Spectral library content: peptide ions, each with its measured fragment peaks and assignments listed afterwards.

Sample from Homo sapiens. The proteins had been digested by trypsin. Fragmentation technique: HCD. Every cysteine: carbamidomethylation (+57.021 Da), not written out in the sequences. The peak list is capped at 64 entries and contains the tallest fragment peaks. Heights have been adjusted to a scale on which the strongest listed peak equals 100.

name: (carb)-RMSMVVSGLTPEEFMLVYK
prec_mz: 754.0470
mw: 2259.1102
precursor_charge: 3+
peaks:
  173.13: 21
  199.11: 16
  201.12: 7
  211.14: 6
  217.13: 13
  227.10: 15
  245.13: 7
  272.16: 7  # GLT internal
  301.19: 14
  310.18: 15  # y2
  356.15: 13  # PEE internal
  374.18: 7  # b6++
  503.22: 7
  513.34: 27
  549.23: 12  # b4
  553.28: 12  # b10++
  553.79: 8
  578.29: 27  # y9++
  597.36: 13
  597.86: 37
  630.83: 7
  645.89: 30
  646.39: 100
  648.30: 60  # b5
  650.29: 7
  683.45: 14
  715.34: 7
  719.36: 17
  747.35: 43
  771.89: 18
  801.44: 13
  811.45: 7
  821.43: 15
  834.40: 14  # b7
  846.42: 13
  864.42: 7
  864.94: 17
  865.43: 16
  871.95: 7
  872.44: 12
  888.49: 15
  891.42: 95  # b8
  911.50: 8
  928.95: 7
  929.46: 33
  964.46: 20
  976.50: 21  # a9
  1004.50: 37  # b9
  1036.54: 6
  1051.50: 13
  1058.54: 12  # y8
  1061.54: 6
  1077.55: 18  # a10
  1088.54: 7
  1096.66: 13
  1097.66: 29
  1105.55: 25  # b10
  1114.54: 7
  1155.58: 94  # y9
  1193.72: 14
  1194.72: 41
  1214.62: 14
  1256.63: 14  # y10
  1291.77: 13
Match probability: 0.99

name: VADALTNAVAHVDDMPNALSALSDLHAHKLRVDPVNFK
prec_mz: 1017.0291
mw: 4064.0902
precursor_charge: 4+
peaks:
  283.14: 19  # PNA internal
  286.14: 36  # b3
  329.18: 9  # a4
  357.18: 30  # b4
  371.19: 13  # ADAL internal
  399.23: 8
  442.27: 10  # a5
  470.26: 17  # b5
  604.35: 87  # y5
  696.84: 16  # b14++
  756.39: 9  # b8
  780.94: 11  # y13++
  837.48: 21  # y14++
  848.13: 39  # y23+++
  894.43: 8  # b18-H2O++
  895.00: 11  # y15++
  903.43: 23  # b18++
  923.42: 12
  938.52: 34  # y16++
  970.03: 9
  992.51: 9
  995.06: 33  # y17++
  996.04: 8
  1013.03: 10
  1030.58: 37  # y18++
  1036.50: 8
  1047.21: 11  # y28+++
  1063.56: 9  # b11
  1065.58: 14  # y19-NH3++
  1070.89: 11  # y29+++
  1074.09: 100  # y19++
  1099.53: 11
  1130.63: 40  # y20++
  1154.60: 9  # b33+++
  1155.25: 10
  1165.63: 15
  1165.92: 21
  1166.20: 14
  1166.65: 22
  1193.65: 12
  1193.96: 16
  1199.29: 37  # y33+++
  1222.57: 10
  1223.18: 15  # y22++
  1225.62: 15
  1231.64: 9
  1236.99: 19  # y34+++
  1260.65: 13  # y35+++
  1261.00: 22
  1271.71: 51  # y23++
  1293.33: 8
  1299.01: 30  # y36+++
  1322.68: 13  # y37+++
  1337.23: 16  # y24++
  1352.78: 8  # y11
  1392.67: 23  # b14
  1394.72: 10  # y25++
  1452.24: 16  # y26++
  1496.76: 10
  1501.79: 13  # y27++
  1523.72: 71  # b15
  1543.83: 12  # y13-NH3
  1570.32: 9  # y28++
  1605.84: 9  # y29++
Match probability: 0.99

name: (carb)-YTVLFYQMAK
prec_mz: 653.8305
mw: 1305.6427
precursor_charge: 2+
peaks:
  91.05: 4
  101.07: 10  # imm(Q)
  110.07: 5
  120.08: 16  # imm(F)
  129.10: 15  # y1-H2O
  130.09: 9  # y1-NH3
  136.08: 57  # imm(Y)
  147.11: 14  # y1
  155.12: 4
  159.09: 6
  173.13: 8
  179.08: 52  # a1
  183.11: 7
  185.16: 7  # VL-CO internal
  192.10: 6
  201.12: 13  # y2-NH3
  207.08: 42  # b1
  213.16: 6  # VL internal
  218.15: 12  # y2
  219.11: 2
  230.08: 3
  233.17: 5  # LF-CO internal
  237.12: 9
  247.11: 27
  261.16: 7  # LF internal
  262.12: 6
  264.10: 4
  265.12: 13
  280.13: 5  # a2
  283.14: 4  # FY-CO internal
  290.11: 87  # b2-H2O
  292.13: 19  # YQ internal
  308.12: 51  # b2
  311.14: 4  # FY internal
  314.21: 4  # TVL internal
  318.18: 11
  331.14: 5  # QMA internal
  346.18: 11
  349.19: 25  # y3
  361.19: 16
  379.20: 5  # a3
  389.18: 65  # b3-H2O
  407.19: 38  # b3
  423.17: 6  # YQM internal
  424.23: 3  # LFY internal
  439.20: 18  # FYQ internal
  459.24: 7  # y4-H2O
  460.22: 12  # y4-NH3
  477.25: 18  # y4
  520.28: 19  # b4
  552.28: 8  # LFYQ internal
  570.23: 4  # FYQM internal
  607.33: 4
  640.31: 43  # y5
  667.34: 4  # b5
  683.32: 5
  754.36: 3
  787.38: 92  # y6
  883.43: 3  # y7-NH3
  900.47: 100  # y7
  999.53: 26  # y8
  1100.58: 17  # y9
  1110.58: 6
  1111.56: 4
Match probability: 0.99

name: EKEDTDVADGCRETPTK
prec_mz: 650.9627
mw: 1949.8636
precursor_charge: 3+
peaks:
  147.11: 38  # y1
  195.11: 12
  222.12: 33
  223.11: 7
  226.15: 6
  233.13: 6
  240.13: 100  # b2-H2O
  248.16: 16  # y2
  258.15: 13  # b2
  279.18: 14
  332.11: 6  # DTD internal
  345.21: 41  # y3
  351.17: 19
  369.18: 23  # b3-H2O
  387.19: 20  # b3
  443.14: 15
  446.26: 14  # y4
  461.15: 13  # EDTD internal
  474.73: 72  # y8++
  484.20: 24  # b4-H2O
  502.28: 22
  532.24: 14  # y9++
  542.28: 6
  553.27: 13
  567.24: 7
  567.76: 13  # y10++
  607.95: 14  # y16+++
  608.28: 18  # y16+++ iso1
  617.30: 29  # y11++
  629.27: 6
  629.77: 13
  638.96: 19
  639.29: 25
  641.37: 23
  642.36: 11
  644.96: 97  # precursor-H2O+++
  646.32: 6
  671.83: 17
  674.81: 32  # y12++
  700.28: 23  # b6-H2O
  725.34: 53  # y13++
  773.85: 7  # y14-H2O++
  782.31: 7
  782.85: 65  # y14++
  790.31: 11
  799.35: 6  # b7-H2O
  838.36: 34  # y15-H2O++
  847.37: 98  # y15++
  848.93: 51
  849.42: 6
  889.38: 6
  906.51: 13
  948.46: 40  # y8
  950.47: 12
  985.40: 7  # b9-H2O
  1003.56: 20
  1004.58: 11
  1063.48: 31  # y9
  1064.50: 13
  1129.44: 14
  1134.52: 48  # y10
  1233.60: 6  # y11
  1349.54: 17
  1350.52: 10
Match probability: 0.99